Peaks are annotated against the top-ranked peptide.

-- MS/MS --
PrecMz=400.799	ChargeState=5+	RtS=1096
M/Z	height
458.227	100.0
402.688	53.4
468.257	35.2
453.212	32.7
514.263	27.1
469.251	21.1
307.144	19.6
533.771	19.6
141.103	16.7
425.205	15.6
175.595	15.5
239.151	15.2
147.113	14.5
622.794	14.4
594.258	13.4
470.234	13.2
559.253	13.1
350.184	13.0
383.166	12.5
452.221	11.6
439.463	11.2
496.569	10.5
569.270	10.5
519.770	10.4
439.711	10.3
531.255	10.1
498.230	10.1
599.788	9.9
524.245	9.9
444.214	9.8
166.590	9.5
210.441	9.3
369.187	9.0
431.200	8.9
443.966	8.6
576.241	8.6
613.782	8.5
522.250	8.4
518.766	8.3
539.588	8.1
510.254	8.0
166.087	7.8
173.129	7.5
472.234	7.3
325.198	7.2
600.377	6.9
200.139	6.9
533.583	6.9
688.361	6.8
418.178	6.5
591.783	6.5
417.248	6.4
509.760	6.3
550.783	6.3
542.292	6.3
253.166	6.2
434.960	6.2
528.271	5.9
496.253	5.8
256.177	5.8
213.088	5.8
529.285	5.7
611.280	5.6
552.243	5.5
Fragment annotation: y11(3+) at 458.227, y6(2+) at 402.688, internal DVRP at 468.257, y7(2+) at 453.212, internal LRED at 514.263, y2 at 307.144, y10(3+) at 425.205, y1 at 147.113, internal RPDT at 470.234, y9(2+) at 559.253, y12(3+) at 496.569, internal PRDE at 498.230, internal RPD at 369.187, y13(3+) at 539.588, a2 at 200.139, y3-H2O at 418.178, b4-NH3 at 496.253, b5-NH3 at 611.280
Shortlist:
1) NLREDVRPDTPRDEC(+57.02)K	0.99
Explained intensity: 47%
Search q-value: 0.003
Measured neutral mass: 1998.959 Da

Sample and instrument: The sample was taken from Ursus arctos arctos. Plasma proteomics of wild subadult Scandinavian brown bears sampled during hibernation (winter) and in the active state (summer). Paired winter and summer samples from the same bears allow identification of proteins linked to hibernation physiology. Sample conditions: material: blood plasma (EDTA); extract: 50K MWCO filter permeate. The protease here was trypsin. Instrument: Q Exactive HF (fragmentation by HCD).